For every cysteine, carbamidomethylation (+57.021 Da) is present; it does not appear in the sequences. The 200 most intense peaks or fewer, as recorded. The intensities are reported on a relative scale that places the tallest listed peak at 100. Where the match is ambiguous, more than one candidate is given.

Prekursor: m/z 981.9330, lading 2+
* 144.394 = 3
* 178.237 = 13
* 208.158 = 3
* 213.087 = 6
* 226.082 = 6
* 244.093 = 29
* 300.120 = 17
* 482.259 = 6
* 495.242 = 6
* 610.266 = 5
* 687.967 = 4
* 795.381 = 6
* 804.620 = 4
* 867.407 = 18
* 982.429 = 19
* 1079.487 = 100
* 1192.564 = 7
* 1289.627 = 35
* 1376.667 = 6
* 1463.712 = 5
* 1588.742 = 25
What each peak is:
495.242 → y5
610.266 → y6
867.407 → y9
1079.487 → y11
1192.564 → y12
1289.627 → y13
1376.667 → y14
1588.742 → y16
244.093 → b2
226.082 → b2-H2O
213.087 → PD internal
300.120 → PDS internal
Top candidate: ENMPDSPLPDSGIDSSSSK
Confidence: 0.99
Could also be: n/a
Modified residues: none
Monoisotopic mass: 1961.8524 Da
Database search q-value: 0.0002
Source protein: Protein CLEC16A homolog isoform X1 (LOC113494775, A0A7E5VL28)
Location: 508-526
Protein's organism: Trichoplusia ni

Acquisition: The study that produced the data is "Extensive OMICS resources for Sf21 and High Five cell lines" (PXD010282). The study covers Spodoptera frugiperda and Trichoplusia ni. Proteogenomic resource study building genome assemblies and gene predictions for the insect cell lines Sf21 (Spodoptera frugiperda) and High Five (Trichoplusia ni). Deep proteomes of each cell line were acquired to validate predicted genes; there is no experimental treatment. Cleavage enzyme: trypsin. The peak lists were processed by MaxQuant, which moves fragments of known charge to their 1+ m/z.